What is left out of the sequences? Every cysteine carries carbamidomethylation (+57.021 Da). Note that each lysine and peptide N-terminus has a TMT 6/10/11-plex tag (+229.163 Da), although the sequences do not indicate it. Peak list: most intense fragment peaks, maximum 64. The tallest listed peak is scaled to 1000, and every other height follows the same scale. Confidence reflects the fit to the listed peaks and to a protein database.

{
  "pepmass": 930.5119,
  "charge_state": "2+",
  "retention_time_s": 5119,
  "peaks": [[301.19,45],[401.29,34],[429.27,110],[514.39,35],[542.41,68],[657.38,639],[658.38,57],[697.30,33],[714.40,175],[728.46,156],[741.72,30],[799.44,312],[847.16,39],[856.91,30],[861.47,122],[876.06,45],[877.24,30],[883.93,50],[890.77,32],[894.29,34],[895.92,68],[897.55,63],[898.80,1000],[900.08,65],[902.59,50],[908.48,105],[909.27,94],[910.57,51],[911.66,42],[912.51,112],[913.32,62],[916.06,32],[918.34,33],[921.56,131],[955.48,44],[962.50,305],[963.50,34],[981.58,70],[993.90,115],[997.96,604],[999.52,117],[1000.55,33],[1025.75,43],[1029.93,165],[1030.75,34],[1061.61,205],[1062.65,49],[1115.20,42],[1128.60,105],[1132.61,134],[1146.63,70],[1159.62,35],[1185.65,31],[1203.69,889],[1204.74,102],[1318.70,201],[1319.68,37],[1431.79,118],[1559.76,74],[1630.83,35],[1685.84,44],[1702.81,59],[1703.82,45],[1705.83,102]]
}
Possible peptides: {"AQLDAAVTFGPSQVAR": "very strong, 99%"}
Modified residues: only the fixed ones | Elemental formula: C79[13C]4H135N22[15N]O25 | Error: -0.6 ppm | Intensity explained: 56% | Source protein: Arylsulfatase A (ARSA, P15289) | Position in protein: 464-479 | Species: Homo sapiens | Neutral mass: 1859.009 Da
Ion assignments:
m/z 301.19: b1
m/z 401.29: a2
m/z 429.27: b2
m/z 514.39: a3
m/z 542.41: b3
m/z 657.38: y6 or b4
m/z 697.30: y7-NH3
m/z 714.40: y7
m/z 728.46: b5
m/z 799.44: b6
m/z 861.47: y8
m/z 921.56: p-H2O(2+)
m/z 962.50: y9
m/z 963.50: y9+i
m/z 981.58: b8-H2O
m/z 999.52: b8
m/z 1000.55: b8+i
m/z 1061.61: y10
m/z 1062.65: y10+i
m/z 1128.60: b9-H2O
m/z 1132.61: y11
m/z 1146.63: b9
m/z 1203.69: y12
m/z 1204.74: y12+i
m/z 1318.70: y13
m/z 1319.68: y13+i
m/z 1431.79: y14
m/z 1559.76: y15
m/z 1685.84: b15

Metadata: The sample analysed here came from Homo sapiens. Experimental condition: fraction: 5. Digestion enzyme: trypsin. Note that the data were acquired on Orbitrap Fusion Lumos with CID fragmentation. Fragment m/z values are accurate only to about 0.5.